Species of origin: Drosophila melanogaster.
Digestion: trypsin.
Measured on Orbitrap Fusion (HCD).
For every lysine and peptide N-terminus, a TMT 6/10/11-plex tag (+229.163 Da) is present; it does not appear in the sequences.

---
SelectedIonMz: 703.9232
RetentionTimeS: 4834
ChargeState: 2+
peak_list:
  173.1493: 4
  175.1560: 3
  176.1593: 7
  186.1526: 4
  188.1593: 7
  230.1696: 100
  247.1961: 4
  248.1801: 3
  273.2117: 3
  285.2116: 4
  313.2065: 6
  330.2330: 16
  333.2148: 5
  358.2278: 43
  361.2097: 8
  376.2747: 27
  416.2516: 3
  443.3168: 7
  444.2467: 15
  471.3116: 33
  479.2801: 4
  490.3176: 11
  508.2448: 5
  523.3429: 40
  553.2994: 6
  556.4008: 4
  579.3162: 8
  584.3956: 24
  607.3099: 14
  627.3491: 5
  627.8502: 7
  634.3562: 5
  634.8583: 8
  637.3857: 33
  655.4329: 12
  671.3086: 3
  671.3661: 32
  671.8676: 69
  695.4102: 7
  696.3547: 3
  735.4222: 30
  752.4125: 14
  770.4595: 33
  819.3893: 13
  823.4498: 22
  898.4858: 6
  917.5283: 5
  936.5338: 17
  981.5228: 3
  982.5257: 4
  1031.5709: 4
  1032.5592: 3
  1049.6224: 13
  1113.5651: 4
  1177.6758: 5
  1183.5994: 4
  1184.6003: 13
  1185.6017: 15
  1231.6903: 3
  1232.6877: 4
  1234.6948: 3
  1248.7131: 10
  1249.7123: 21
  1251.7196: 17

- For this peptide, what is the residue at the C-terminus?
  The residue is lysine (K).

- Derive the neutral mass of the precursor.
  A neutral mass of 1405.832 Da follows from (m/z − 1.00728) × 2.

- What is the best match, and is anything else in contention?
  {"QLLADFNK": 0.99}

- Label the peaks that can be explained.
  y1 376.2747
y2 490.3176
y3 637.3857
y4 752.4125
y5 823.4498
y6 936.5338
y7 1049.6224
b1 358.2278
b2 471.3116
b3 584.3956
b4 655.4329
b5 770.4595
b6 917.5283
b7 1031.5709
a1 330.2330
a2 443.3168
a3 556.4008
prec-NH3++ 695.4102
whole tag 230.1696

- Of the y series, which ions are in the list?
  y1, y2, y3, y4, y5, y6 and y7.